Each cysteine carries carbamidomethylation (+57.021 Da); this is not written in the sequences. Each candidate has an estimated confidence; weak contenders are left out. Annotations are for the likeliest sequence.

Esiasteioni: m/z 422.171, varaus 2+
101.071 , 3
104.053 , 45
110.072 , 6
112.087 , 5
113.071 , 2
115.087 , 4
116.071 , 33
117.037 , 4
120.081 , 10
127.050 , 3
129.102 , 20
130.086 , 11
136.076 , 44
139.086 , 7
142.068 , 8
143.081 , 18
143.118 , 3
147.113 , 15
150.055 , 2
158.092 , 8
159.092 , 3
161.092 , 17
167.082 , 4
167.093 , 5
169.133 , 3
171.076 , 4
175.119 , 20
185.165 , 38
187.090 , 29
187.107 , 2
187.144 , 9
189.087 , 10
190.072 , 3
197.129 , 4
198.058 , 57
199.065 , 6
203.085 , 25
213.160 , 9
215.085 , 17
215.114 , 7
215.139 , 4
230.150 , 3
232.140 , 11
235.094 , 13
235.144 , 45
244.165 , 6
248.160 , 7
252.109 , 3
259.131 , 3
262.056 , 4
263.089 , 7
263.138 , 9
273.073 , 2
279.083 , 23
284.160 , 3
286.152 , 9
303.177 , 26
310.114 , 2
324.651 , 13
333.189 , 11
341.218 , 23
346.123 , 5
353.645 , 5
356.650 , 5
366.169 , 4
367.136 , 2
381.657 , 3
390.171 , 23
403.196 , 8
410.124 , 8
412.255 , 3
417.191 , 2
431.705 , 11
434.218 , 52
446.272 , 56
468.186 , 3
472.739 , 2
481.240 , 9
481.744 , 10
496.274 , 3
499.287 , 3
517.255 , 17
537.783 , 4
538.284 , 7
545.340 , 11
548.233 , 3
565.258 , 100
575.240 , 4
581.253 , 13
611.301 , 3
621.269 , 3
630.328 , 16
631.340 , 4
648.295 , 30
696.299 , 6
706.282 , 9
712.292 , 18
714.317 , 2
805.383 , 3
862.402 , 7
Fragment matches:
175.119  y1
232.140  y2
303.177  y3
434.218  y4
565.258  y5
712.292  y6
356.650  y6++
279.083  b2
410.124  b3
158.092  y1-NH3
215.114  y2-NH3
286.152  y3-NH3
417.191  y4-NH3
548.233  y5-NH3
648.295  y6-CH4SO
324.651  y6-CH4SO++
215.085  b2-CH4SO
346.123  b3-CH4SO
390.171  prec-CH4SO++
104.053  Imm-M
112.087  Imm-R-NH3
Best candidate: MM(ox)MMAGR
Assignment confidence: 0.90
Competing matches: M(ox)MMMAGR (prob. 0.05)
Localization is not certain.
Mods: oxidation on M2; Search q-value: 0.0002; Protein match: ADP/ATP translocase (BN1205_001930, B9PRA8); Protein's organism: Toxoplasma gondii; Precursor neutral mass: 842.327 Da

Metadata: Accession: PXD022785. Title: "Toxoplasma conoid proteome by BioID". The origin of the sample is Toxoplasma gondii RH. The study sought to identify conoid-associated proteins in Toxoplasma gondii tachyzoites by proximity biotinylation (BioID). Three apical bait proteins (SAS6L, RNG2, MORN3) were fused to the biotin ligase BirA*, and streptavidin-enriched proteins were compared with those from the untagged parental line by label-free spectral counting. The sample: strain: RH Δku80 TATi; material: tachyzoites; treatment: biotin; dose: 150 µM; time: 24 h; medium: ED1 medium in human foreskin fibroblasts; extract: streptavidin pulldown. The proteins were cleaved with trypsin. Mass spectrometer: Q Exactive.